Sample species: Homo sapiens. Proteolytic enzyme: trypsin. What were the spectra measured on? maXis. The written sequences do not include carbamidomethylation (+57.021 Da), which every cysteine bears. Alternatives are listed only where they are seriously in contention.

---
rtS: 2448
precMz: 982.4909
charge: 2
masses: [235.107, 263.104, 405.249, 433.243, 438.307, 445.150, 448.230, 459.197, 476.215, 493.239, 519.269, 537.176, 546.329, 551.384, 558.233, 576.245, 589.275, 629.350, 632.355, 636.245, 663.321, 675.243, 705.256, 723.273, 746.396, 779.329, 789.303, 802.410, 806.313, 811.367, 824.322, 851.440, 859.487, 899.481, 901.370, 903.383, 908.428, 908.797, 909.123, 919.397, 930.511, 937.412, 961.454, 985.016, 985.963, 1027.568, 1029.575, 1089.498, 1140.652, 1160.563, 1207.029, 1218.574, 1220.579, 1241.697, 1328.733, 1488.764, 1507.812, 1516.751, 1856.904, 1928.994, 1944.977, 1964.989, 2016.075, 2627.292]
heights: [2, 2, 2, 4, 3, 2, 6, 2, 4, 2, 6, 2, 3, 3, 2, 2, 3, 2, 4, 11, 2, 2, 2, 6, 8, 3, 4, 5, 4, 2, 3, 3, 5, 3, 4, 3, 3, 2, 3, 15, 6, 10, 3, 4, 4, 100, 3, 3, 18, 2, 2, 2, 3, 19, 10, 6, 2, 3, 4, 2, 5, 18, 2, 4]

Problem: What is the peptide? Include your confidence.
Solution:
#1 DFVNCSTLPALNLASWR - firm

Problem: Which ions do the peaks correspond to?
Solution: 1027.57 = y9, 1241.70 = y11, 1140.65 = y10, 919.40 = b8-H2O, 636.25 = b5, 1328.73 = y12, 937.41 = b8, 746.40 = y6, 448.23 = y3, 723.27 = b6, 519.27 = y4, 1488.76 = y13, 930.51 = y8, 859.49 = y7, 476.22 = b4, 806.31 = b7-H2O, 632.36 = y5, 824.32 = b7, 851.44 = y15^2, 1516.75 = b14, 705.26 = b6-H2O, 235.11 = a2, 1218.57 = b11, 263.10 = b2

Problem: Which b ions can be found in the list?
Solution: b2, b4, b5, b6, b7, b8, b11 and b14.

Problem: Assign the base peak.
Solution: The m/z 1027.568 peak is y9, meaning the last 9 residues (PALNLASWR), charge 1+.

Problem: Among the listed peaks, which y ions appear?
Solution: y3, y4, y5, y6, y7, y8, y9, y10, y11, y12, y13 and y15.

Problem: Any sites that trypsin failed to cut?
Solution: None.